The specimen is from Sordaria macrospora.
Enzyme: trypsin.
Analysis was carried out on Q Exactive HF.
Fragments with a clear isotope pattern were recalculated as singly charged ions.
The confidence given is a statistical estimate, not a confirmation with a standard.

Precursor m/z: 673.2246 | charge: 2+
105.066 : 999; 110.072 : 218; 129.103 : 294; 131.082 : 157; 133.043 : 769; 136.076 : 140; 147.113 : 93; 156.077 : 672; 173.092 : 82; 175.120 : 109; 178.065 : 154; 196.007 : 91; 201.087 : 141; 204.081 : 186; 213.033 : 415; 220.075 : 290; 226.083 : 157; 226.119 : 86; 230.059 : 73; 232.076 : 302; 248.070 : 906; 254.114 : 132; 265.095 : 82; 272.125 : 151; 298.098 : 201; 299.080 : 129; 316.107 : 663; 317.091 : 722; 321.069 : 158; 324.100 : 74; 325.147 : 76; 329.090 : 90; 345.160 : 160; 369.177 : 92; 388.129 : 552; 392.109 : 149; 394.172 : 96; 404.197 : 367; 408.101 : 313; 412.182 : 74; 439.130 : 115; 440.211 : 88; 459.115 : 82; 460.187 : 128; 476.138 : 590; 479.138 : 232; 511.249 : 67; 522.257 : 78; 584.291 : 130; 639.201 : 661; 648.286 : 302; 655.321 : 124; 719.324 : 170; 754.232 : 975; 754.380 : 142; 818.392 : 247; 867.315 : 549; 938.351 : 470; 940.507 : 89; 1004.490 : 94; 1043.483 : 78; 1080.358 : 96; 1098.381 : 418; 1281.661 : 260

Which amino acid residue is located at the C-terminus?
H, histidine.

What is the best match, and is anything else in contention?
SC[+57.0215]C[+57.0215]AIDYC[+57.0215]C[+57.0215]H (high, 99%)

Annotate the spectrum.
immonium H	110.072
immonium C(cam)	133.043
immonium Y	136.076
y(1)	156.077
internal C[+57.0215]A-CO	204.081
a(2)	220.075
b(2)-H2O	230.059
internal C[+57.0215]A	232.076
b(2)	248.070
y(2)-H2O	298.098
y(2)	316.107
internal C[+57.0215]C[+57.0215]	321.069
internal YC[+57.0215]	324.100
internal C[+57.0215]AI	345.160
internal C[+57.0215]C[+57.0215]A	392.109
b(3)	408.101
internal DYC[+57.0215]	439.130
internal C[+57.0215]AID	460.187
y(3)	476.138
b(4)	479.138
y(4)	639.201
y(5)	754.232
y(6)	867.315
y(7)	938.351
y(8)	1098.381

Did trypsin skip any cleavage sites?
No.

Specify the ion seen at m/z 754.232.
m/z 754.232 is due to y(5), that is, the last 5 residues (DYCCH), charge 1+.

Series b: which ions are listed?
b2, b3 and b4.